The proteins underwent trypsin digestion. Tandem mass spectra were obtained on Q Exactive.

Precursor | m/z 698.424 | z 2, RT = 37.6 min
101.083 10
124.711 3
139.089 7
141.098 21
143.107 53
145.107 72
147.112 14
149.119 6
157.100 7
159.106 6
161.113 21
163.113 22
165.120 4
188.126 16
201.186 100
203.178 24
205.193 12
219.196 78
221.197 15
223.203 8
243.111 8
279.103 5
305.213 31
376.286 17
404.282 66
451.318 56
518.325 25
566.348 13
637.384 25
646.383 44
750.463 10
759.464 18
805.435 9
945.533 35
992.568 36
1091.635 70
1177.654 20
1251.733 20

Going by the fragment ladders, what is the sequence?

Neutral precursor mass: 1394.833 Da, from m/z 698.424 at charge 2+.

y series (read from the C-terminus; start 19.018, water plus a proton):
y1 451.318: +432.300 = K(+304.21)
y2 566.348: +115.030 = D
y3 637.384: +71.036 = A
y4 750.463: +113.079 = L/I
y6 992.568: +242.105 = a gap that fits N + Q (order open)
What is left from the last y ion to MH+: 403.27 = V with the terminal +304.21

Starting from a proton (1.007), the b series reads from the N-terminus:
b1 404.282: +403.275 = V with the terminal +304.21
b2 518.325: +114.043 = N
b3 646.383: +128.058 = Q
b4 759.464: +113.081 = L/I
b(n) 945.533: +186.069 = a gap that fits W, or A + D, or E + G (order open)
End of the b ladder to MH+ - H2O: 432.30 = K(+304.21)

The peptide in the match is [iTRAQ8plex]-VNQIADK[iTRAQ8plex], at 1394.834 Da by calculation. The steps do not tell L from I, so the letters chosen there are not shown by the ladders.

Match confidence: 98%
Annotated peaks: b1 (404.282) | y1 (451.318) | b3 (646.383) | y6 (992.568) | b6 (945.533) | whole tag (305.213) | y3 (637.384) | b2 (518.325) | b4 (759.464) | a1 (376.286) | y2 (566.348) | y4 (750.463)